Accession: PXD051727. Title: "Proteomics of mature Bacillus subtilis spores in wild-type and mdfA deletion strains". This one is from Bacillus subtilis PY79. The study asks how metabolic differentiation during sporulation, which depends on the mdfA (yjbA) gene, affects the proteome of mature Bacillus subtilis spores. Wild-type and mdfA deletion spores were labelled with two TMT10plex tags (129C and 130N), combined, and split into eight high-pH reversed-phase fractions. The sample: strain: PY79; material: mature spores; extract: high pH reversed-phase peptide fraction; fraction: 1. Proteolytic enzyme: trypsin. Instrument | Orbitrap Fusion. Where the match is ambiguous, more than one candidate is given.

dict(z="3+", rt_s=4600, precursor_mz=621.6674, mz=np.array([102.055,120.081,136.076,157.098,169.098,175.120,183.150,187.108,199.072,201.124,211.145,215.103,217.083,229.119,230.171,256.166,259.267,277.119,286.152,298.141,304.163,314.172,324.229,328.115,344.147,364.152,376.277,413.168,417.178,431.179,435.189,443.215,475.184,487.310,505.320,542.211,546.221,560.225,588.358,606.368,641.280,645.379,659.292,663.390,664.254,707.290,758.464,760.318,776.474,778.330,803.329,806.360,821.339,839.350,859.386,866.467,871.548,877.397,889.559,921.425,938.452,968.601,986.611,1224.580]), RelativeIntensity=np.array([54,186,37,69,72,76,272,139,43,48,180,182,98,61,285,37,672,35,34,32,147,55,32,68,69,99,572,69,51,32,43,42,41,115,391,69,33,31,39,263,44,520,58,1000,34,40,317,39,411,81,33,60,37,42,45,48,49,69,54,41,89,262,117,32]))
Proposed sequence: VDVESEFAPIIGTEK[TMT6plex]
Assignment confidence: high
Other candidates: none found
Molecular formula: C81[13C]4H136N17[15N]O28; Mass error: -3.9 ppm; Explained intensity: 76%; Backbone bonds with an ion: 12 of 14; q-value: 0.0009; From protein: Stage IV sporulation protein A (spoIVA, P35149); Taxon: Bacillus subtilis; Precursor neutral mass: 1861.980 Da
Annotation: 376.277 [y(1)], 505.320 [y(2)], 606.368 [y(3)], 663.390 [y(4)], 776.474 [y(5)], 889.559 [y(6)], 986.611 [y(7)], 215.103 [b(2)], 314.172 [b(3)], 443.215 [b(4)], 659.292 [b(6)], 806.360 [b(7)], 877.397 [b(8)], 487.310 [y(2)-18], 588.358 [y(3)-18], 645.379 [y(4)-18], 758.464 [y(5)-18], 871.548 [y(6)-18], 968.601 [y(7)-18], 641.280 [b(6)-18], 859.386 [b(8)-18], 187.108 [a(2)], 169.098 [int(AP)], 183.150 [int(PI-28)], 199.072 [int(ES-18)], 201.124 [int(VE-28)], 211.145 [int(PI)], 217.083 [int(ES)], 229.119 [int(VE)], 277.119 [int(EF)], 324.229 [int(PII)], 344.147 [int(DVE)], 364.152 [int(SEF)], 431.179 [int(DVES)], 435.189 [int(SEFA)], 102.055 [imm. E], 120.081 [imm. F], 230.171 [tag ion]